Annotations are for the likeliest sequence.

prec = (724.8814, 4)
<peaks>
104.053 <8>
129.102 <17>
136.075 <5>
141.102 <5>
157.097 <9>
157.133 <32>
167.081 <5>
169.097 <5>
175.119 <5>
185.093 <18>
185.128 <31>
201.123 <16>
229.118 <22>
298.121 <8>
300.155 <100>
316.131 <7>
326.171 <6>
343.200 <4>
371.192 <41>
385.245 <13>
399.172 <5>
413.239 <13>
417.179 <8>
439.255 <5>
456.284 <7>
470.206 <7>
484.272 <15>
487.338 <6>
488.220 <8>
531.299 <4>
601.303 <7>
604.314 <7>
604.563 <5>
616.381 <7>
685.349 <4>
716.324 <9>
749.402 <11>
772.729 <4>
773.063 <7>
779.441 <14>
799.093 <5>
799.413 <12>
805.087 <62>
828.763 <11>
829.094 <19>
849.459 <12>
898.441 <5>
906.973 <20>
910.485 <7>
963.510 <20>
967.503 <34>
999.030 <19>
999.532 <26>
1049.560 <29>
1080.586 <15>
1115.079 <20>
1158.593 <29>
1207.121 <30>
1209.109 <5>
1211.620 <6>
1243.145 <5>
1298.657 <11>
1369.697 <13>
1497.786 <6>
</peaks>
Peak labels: 175.119 is y1; 487.338 is y4; 616.381 is y5; 779.441 is y6; 910.485 is y7; 967.503 is y8; 1080.586 is y9; 1211.620 is y10; 1298.657 is y11; 1369.697 is y12; 685.349 is y12++; 1497.786 is y13; 749.402 is y13++; 849.459 is y15++; 906.973 is y16++; 963.510 is y17++; 999.030 is y18++; 1049.560 is y19++; 1115.079 is y20++; 1158.593 is y21++; 772.729 is y21+++; 1207.121 is y22++; 805.087 is y22+++; 828.763 is y23+++; 185.128 is b2; 300.155 is b3; 413.239 is b4; 484.272 is b5; 799.413 is b8; 157.133 is a2; 385.245 is a4; 456.284 is a5; 141.102 is internal AP-CO; 157.097 is internal PS-CO; 167.081 is internal PS-H2O; 169.097 is internal AP; 185.093 is internal PS; 201.123 is internal SI; 229.118 is internal DL; 298.121 is internal PSM-H2O; 316.131 is internal PSM; 371.192 is internal ADLA; 417.179 is internal PSMT; 488.220 is internal PSMTA; 601.303 is internal PSMTAL; 104.053 is imm M; 136.075 is imm Y; 773.063 is y21+++ 13C; 829.094 is y23+++ 13C; 999.532 is y18++ 13C
Best candidate: IADLAPSMTALDSIKASMLGMYEKLAR
Confidence: very high
Lower-ranked matches: -
PTMs: none
Formula: C126H214N32O39S3
Monoisotopic mass: 2895.4908 Da
Matched intensity: 90%
Cleavages seen: 22 of 26
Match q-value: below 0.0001
From protein: Uncharacterized protein (Amuc_0513, B2UNY1)
Measured neutral mass: 2895.496 Da
Residues whose order the peaks leave open: I1-A2, S13-I14, K24-A26

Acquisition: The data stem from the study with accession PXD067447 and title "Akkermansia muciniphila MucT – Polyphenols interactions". Taxonomy: Akkermansia muciniphila ATCC BAA-835. Sample conditions: strain: MucT (ATCC BAA-835); material: cells; medium: basal medium; treatment: vehicle control; time: 12 h. Protease used: trypsin. Spectra from Orbitrap Exploris 480, fragmentation method HCD.